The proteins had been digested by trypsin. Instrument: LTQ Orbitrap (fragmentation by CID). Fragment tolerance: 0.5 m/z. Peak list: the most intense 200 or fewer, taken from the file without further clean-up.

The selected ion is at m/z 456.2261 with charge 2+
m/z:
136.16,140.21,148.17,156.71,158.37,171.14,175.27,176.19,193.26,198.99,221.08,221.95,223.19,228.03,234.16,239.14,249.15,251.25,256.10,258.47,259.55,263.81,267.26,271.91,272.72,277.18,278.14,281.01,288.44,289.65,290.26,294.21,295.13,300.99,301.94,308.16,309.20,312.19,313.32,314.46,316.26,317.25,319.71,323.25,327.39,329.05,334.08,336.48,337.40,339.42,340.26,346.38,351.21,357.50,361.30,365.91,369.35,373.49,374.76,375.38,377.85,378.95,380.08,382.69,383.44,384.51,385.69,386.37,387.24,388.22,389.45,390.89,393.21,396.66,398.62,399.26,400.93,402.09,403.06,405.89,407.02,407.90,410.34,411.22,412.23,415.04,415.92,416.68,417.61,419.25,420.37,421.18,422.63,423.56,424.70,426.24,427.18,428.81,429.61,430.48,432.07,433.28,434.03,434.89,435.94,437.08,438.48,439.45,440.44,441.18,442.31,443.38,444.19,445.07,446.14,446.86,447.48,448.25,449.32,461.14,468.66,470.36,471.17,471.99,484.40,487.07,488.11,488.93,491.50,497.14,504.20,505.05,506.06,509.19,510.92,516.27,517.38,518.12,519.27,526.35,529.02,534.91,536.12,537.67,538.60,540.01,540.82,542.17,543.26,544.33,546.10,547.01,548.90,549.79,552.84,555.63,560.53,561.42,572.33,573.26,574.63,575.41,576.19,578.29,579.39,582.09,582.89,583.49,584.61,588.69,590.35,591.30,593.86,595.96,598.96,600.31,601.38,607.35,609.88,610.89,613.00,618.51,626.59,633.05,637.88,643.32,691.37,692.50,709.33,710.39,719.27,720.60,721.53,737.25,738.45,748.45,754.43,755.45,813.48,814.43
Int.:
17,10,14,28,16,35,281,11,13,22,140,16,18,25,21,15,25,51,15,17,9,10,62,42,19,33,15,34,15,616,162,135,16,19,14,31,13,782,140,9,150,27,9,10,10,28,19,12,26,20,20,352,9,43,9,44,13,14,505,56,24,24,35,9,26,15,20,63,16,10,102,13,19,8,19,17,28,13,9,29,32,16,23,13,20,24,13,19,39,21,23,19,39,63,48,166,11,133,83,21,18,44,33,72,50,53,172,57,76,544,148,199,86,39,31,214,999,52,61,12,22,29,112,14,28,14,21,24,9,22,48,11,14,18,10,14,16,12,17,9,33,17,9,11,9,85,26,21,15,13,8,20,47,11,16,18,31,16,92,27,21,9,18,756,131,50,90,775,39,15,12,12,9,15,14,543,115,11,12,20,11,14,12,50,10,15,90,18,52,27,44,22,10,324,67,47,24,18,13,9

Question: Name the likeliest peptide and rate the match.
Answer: YGLHEHR
Posterior probability: 0.99
Could also be: n/a

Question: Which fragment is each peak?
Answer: y2 312.19 | y3 441.18 | y4 578.29 | y4++ 289.65 | y5 691.37 | y5++ 346.38 | y6 748.45 | y6++ 374.76 | b2 221.08 | b4 471.17 | b5 600.31 | b6 737.25 | y2-H2O 294.21 | b3-H2O 316.26 | prec-H2O++ 447.48 | y3 isotope 442.31 | b4 isotope 471.99 | y4 isotope 579.39 | b5 isotope 601.38 | y5 isotope 692.50 | b6 isotope 738.45

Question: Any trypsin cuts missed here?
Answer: No, none.